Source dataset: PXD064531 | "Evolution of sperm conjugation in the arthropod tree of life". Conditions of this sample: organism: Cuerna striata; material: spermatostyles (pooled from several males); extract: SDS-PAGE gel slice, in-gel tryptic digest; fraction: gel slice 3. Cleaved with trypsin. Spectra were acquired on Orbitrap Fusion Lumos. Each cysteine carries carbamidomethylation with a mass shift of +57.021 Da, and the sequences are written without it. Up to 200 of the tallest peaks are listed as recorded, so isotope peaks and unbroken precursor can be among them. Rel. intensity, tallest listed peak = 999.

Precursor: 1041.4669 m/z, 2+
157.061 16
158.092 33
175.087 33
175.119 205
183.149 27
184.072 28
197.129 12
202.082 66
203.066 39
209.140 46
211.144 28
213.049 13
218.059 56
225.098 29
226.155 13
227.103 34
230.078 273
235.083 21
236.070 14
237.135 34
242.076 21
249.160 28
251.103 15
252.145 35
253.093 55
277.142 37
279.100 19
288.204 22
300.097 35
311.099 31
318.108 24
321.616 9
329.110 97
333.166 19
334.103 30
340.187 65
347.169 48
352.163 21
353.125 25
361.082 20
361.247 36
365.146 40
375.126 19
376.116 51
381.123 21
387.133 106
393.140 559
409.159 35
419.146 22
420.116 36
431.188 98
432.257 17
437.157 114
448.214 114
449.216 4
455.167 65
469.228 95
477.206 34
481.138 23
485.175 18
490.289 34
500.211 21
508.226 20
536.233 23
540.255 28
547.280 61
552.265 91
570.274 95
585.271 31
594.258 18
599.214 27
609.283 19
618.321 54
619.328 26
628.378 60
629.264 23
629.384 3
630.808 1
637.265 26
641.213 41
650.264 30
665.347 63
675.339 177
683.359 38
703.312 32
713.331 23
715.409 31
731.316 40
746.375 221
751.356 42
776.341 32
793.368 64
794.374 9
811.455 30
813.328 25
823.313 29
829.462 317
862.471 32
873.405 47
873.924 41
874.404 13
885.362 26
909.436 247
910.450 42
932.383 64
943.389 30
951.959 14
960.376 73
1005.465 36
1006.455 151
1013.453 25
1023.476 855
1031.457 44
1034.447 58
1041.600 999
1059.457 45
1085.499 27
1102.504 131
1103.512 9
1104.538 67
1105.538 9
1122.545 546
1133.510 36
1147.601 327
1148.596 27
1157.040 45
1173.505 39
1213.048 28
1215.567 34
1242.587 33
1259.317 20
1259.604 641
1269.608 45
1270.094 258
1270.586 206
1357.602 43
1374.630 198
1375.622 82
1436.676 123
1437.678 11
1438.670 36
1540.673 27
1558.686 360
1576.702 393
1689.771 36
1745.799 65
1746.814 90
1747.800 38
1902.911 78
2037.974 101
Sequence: NDYIW[+15.9949]DHVNYAGAVTGDR
P(correct): 90%
PTMs: oxidation on W5 | Chemical formula: C91H128N26O31 | Mass error: -2.2 ppm | Matched intensity: 52% | Backbone bonds with an ion: 15 of 17 | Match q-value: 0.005 | Observed mass: 2080.919 Da | Order not fixed by the main ion series: N1-D2, G16-D17
Ion assignments: y1-NH3 158.09, y1 175.12, a2 202.08, internal HV-CO 209.14, b2-NH3 213.05, internal DH-CO 225.10, b2 230.08, internal HV 237.14, internal DH 253.09, internal W[+15.9949]D 318.11, y3 347.17, a3 365.15, b3-H2O 375.13, b3-NH3 376.12, b3 393.14, y4-NH3 431.19, y4 448.21, y4 M+1 449.22, internal W[+15.9949]DH 455.17, y5 547.28, y6 618.32, y6 M+1 619.33, y7 675.34, y8 746.38, b6 823.31, y9 909.44, a7 932.38, b7 960.38, y10-H2O 1005.47, y10-NH3 1006.46, y10 1023.48, a8 1031.46, b8 1059.46, y11-H2O 1104.54, y11-H2O M+1 1105.54, y11 1122.55, b9 1173.51, y12-NH3 1242.59, y12 1259.60, y13-NH3 1357.60, y13 1374.63, y13 M+1 1375.62, y14-H2O 1558.69, y14 1576.70, y15 1689.77